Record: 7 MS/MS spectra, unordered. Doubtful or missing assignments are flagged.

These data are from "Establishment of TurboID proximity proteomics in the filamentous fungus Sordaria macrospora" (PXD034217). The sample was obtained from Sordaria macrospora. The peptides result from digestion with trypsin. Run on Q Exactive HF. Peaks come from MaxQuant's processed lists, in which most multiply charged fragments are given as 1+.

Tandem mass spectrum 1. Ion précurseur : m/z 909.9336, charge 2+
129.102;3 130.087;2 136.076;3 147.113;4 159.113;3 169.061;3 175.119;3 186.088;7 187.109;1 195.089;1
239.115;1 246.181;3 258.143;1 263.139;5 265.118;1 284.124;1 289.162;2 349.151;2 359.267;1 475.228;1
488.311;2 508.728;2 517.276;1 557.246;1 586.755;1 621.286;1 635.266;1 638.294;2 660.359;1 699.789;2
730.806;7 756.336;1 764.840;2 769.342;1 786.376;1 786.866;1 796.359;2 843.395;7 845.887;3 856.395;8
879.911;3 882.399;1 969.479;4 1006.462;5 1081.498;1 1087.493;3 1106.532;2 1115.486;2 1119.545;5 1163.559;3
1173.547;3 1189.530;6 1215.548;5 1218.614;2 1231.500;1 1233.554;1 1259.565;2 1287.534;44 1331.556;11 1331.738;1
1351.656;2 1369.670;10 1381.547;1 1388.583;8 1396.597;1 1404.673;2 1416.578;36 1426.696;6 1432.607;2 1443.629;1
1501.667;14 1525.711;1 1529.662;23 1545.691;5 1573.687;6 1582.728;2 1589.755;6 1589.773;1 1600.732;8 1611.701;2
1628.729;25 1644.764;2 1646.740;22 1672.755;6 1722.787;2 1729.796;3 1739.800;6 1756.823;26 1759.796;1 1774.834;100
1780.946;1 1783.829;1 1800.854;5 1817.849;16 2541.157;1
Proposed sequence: GQYTPVGAYLAGDEIVK + a calcium ion in place of two protons (+37.947 Da) (site open)
Probability: 40%
What each peak is: 129.10 is y1-H2O; 130.09 is y1-NH3; 136.08 is Y immonium; 147.11 is y1; 169.06 is b2-NH3; 186.09 is b2; 246.18 is y2; 349.15 is b3; 359.27 is y3; 488.31 is y4; 769.34 is y7; 1173.55 is y11; 1331.56 is b13; 1351.66 is y13-H2O; 1369.67 is y13; 1545.69 is a15; 1573.69 is b15; 1644.76 is a16; 1672.76 is b16

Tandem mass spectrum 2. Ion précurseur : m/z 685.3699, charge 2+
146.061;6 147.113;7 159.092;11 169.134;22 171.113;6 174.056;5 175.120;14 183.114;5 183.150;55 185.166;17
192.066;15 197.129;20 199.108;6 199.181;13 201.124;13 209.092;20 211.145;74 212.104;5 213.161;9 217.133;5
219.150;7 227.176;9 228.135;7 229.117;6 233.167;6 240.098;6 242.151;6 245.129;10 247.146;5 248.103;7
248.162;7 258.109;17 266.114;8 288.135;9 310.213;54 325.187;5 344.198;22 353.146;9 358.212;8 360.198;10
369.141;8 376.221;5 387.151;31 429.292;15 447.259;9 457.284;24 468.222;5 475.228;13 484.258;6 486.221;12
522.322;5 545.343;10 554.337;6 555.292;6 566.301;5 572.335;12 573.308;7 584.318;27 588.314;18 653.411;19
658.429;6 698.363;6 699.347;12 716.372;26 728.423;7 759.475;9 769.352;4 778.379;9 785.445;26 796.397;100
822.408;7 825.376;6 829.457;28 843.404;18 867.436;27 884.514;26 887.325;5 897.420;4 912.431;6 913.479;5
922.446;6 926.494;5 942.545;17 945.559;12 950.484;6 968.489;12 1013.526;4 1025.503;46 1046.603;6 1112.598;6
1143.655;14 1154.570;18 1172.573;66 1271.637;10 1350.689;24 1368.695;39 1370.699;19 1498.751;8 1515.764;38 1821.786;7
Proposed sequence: [Formyl]-TQEVVGPLEELK
Probability: 35%
What each peak is: 147.11 is y1; 240.10 is b2-H2O; 258.11 is b2; 369.14 is b3-H2O; 387.15 is b3; 486.22 is b4; 728.42 is y6; 785.45 is y7; 884.51 is y8

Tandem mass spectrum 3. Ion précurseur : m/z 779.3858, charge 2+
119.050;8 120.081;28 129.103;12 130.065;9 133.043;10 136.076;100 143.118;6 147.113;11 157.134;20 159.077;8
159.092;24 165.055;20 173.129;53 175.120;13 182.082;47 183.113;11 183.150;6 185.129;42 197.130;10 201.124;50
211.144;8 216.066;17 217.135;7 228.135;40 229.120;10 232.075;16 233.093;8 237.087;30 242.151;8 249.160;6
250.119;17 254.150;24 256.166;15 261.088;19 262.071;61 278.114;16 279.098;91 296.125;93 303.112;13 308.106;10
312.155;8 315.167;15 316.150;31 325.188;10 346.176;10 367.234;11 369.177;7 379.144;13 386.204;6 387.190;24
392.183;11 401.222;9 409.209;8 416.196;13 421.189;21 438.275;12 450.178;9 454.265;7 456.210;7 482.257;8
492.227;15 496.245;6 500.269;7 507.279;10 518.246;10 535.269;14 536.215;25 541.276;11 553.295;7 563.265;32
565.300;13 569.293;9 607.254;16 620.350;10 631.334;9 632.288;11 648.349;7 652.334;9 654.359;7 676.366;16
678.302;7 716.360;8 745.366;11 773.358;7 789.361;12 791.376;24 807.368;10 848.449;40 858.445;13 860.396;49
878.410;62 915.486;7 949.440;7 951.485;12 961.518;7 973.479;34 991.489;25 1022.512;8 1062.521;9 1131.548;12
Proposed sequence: LAAC[Carbamidomethyl]FLDSLASLNY
Probability: 99%
Species: Sordaria macrospora
What each peak is: 120.08 is F immonium; 133.04 is C(cam) immonium; 136.08 is Y immonium; 157.13 is a2; 182.08 is y1; 185.13 is b2; 256.17 is b3; 278.11 is y2-H2O; 279.10 is y2-NH3; 296.13 is y2; 303.11 is internal AAC[Carbamidomethyl]; 315.17 is internal SLN; 316.15 is internal LDS; 379.14 is internal AC[Carbamidomethyl]F; 386.20 is internal ASLN; 387.19 is internal DSLA; 392.18 is y3-NH3; 409.21 is y3; 416.20 is b4; 421.19 is internal C[Carbamidomethyl]FL; 450.18 is internal AAC[Carbamidomethyl]F; 492.23 is internal AC[Carbamidomethyl]FL; 496.25 is y4; 535.27 is a5; 536.22 is internal C[Carbamidomethyl]FLD; 563.27 is b5; 791.38 is b7; 860.40 is b8-H2O; 878.41 is b8; 973.48 is b9-H2O; 991.49 is b9; 1062.52 is b10; 1131.55 is b11-H2O

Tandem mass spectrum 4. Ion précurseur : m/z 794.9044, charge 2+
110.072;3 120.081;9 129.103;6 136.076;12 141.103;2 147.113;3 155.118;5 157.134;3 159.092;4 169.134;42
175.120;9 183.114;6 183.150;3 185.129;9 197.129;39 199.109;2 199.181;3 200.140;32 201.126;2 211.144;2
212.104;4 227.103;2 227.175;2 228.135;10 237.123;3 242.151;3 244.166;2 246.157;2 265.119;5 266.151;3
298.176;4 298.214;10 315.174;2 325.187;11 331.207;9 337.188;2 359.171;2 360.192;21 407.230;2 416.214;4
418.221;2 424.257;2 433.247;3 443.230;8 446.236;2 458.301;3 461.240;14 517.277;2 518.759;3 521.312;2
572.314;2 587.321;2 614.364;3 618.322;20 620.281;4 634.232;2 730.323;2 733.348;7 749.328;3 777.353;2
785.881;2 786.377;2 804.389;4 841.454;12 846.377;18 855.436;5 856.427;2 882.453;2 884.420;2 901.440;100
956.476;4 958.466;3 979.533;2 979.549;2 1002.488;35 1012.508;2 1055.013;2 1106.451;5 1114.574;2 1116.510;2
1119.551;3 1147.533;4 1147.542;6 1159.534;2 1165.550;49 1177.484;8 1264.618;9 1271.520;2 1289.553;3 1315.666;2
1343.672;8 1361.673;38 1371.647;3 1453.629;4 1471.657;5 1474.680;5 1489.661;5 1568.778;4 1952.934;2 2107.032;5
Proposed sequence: NLPVYTPADSAVAS[Formyl]R
Probability: 45%
Close rivals: NLPVYTPADS[Formyl]AVASR 40%
Positional isomers that this scan does not fully resolve.
Species: Sordaria macrospora
What each peak is for the first candidate: 136.08 is Y immonium; 169.13 is internal PV-CO; 175.12 is y1; 183.15 is internal LP-CO; 197.13 is internal PV; 199.11 is internal TP; 200.14 is a2; 211.14 is internal LP; 228.14 is b2; 237.12 is internal YT-CO; 242.15 is internal AVA; 265.12 is internal YT; 325.19 is b3; 360.19 is internal PVY; 407.23 is b4-NH3; 424.26 is b4; 443.23 is y4-NH3; 461.24 is internal PVYT; 587.32 is b5; 618.32 is y6; 733.35 is y7; 804.39 is y8; 884.42 is y9-NH3; 901.44 is y9; 1002.49 is y10; 1147.54 is y11-H2O; 1165.55 is y11; 1264.62 is y12; 1343.67 is y13-H2O; 1361.67 is y13

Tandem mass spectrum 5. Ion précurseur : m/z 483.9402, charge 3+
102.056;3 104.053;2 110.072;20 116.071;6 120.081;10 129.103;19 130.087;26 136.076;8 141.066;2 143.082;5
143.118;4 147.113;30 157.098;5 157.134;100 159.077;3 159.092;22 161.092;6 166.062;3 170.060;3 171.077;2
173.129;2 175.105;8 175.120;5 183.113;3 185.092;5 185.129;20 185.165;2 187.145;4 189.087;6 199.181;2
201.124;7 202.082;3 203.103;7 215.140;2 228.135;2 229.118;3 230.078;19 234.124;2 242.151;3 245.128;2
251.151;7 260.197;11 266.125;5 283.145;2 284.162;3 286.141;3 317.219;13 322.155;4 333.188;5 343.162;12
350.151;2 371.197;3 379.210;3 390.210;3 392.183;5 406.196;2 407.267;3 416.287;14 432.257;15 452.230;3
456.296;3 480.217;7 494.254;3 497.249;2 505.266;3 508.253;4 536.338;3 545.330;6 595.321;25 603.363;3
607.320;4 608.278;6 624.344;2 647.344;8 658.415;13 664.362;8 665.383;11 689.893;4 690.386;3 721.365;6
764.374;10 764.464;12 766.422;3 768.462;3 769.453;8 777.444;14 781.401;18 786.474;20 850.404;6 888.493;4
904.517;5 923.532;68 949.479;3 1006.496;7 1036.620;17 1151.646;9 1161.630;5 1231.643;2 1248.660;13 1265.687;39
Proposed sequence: ALNDIHQLEVGIK
Probability: 99%
Species: Sordaria macrospora
What each peak is: 102.06 is E immonium; 110.07 is H immonium; 129.10 is y1-H2O; 130.09 is y1-NH3; 147.11 is y1; 157.10 is internal VG; 157.13 is a2; 185.13 is b2; 201.12 is internal DI-CO; 202.08 is internal ND-CO; 228.14 is internal LN; 229.12 is internal DI; 230.08 is internal ND; 242.15 is internal QL; 251.15 is internal IH; 260.20 is y2; 266.13 is internal HQ; 286.14 is internal EVG; 317.22 is y3; 343.16 is internal LND; 379.21 is internal IHQ; 416.29 is y4; 508.25 is internal HQLE; 545.33 is y5; 624.34 is y11-H2O 2+; 658.42 is y6; 689.89 is y12 2+; 768.46 is y7-H2O; 769.45 is y7-NH3; 786.47 is y7; 923.53 is y8; 1036.62 is y9; 1151.65 is y10; 1248.66 is y11-NH3; 1265.69 is y11

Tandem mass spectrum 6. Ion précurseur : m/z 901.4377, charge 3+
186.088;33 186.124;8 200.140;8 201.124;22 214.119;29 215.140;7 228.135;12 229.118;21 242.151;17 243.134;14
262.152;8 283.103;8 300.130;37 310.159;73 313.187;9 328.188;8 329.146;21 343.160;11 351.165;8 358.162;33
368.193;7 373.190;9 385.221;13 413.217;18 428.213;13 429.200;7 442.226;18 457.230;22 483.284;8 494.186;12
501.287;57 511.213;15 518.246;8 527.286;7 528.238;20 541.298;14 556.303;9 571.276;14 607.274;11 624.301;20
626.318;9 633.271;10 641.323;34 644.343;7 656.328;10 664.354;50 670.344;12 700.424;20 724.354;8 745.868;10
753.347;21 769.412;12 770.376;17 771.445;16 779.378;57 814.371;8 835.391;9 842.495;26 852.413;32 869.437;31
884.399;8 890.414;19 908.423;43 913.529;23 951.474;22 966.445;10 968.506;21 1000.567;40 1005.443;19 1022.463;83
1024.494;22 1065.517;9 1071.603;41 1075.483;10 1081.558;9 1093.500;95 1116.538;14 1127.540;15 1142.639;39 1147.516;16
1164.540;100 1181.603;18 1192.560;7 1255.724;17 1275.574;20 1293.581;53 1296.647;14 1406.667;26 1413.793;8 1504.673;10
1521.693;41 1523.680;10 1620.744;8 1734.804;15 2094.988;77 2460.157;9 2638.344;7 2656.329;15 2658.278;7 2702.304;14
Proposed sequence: ANNLDIEVVNVDLEAANEDYK[Biotin]K
Probability: 90%
Species: Sordaria macrospora
What each peak is: 186.09 is b2; 186.12 is internal VN-CO; 200.14 is internal NL-CO; 201.12 is internal LD-CO; 214.12 is internal VN; 215.14 is internal IE-CO; 228.14 is internal NL; 229.12 is internal LD; 243.13 is internal IE; 283.10 is b3-NH3; 300.13 is b3; 313.19 is internal VVN; 328.19 is internal EVV; 329.15 is internal NVD; 343.16 is internal NLD; 358.16 is internal DIE; 385.22 is a4; 413.22 is b4; 428.21 is internal VNVD; 429.20 is internal DLEA; 457.23 is internal DIEV; 501.29 is y2; 511.21 is b5-NH3; 518.25 is internal YK[Biotin]; 528.24 is b5; 624.30 is b6-NH3; 633.27 is internal DYK[Biotin]; 641.32 is b6; 664.35 is y3; 753.35 is b7-NH3; 770.38 is b7; 779.38 is y4; 852.41 is b8-NH3; 869.44 is b8; 890.41 is y5-H2O; 908.42 is y5; 951.47 is b9-NH3; 968.51 is b9; 1005.44 is y6-NH3; 1022.46 is y6; 1065.52 is b10-NH3; 1075.48 is y7-H2O; 1093.50 is y7; 1147.52 is y8-NH3; 1164.54 is y8; 1275.57 is y9-H2O; 1293.58 is y9; 1296.65 is b12; 1406.67 is y10; 1504.67 is y11-NH3; 1521.69 is y11; 1734.80 is y13; 2702.30 is p

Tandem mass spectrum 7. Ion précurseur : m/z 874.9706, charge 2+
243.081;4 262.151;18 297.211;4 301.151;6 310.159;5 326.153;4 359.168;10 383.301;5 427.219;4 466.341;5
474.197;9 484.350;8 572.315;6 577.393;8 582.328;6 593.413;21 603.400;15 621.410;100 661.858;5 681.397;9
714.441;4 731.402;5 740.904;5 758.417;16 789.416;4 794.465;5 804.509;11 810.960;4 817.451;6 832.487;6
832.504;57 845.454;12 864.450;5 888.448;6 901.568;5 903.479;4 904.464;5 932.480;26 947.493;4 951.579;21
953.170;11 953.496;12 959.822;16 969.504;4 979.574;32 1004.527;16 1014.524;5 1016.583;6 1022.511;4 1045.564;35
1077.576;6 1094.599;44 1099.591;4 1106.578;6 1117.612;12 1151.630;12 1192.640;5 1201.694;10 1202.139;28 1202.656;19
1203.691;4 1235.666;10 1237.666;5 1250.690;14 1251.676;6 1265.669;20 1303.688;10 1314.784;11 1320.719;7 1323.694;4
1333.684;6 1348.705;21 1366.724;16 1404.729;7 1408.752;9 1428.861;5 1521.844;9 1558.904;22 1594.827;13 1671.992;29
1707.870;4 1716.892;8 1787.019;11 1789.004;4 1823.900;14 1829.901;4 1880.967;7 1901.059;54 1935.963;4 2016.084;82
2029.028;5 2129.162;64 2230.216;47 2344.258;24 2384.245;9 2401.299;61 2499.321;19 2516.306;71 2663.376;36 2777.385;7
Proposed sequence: ETITWLTNGIETLEK via the M+1 peak
Probability: 55%
What each peak is: 427.22 is b4-H2O; 903.48 is y8; 1004.53 is y9; 1099.59 is y10-H2O; 1117.61 is y10; 1303.69 is y11; 1404.73 is y12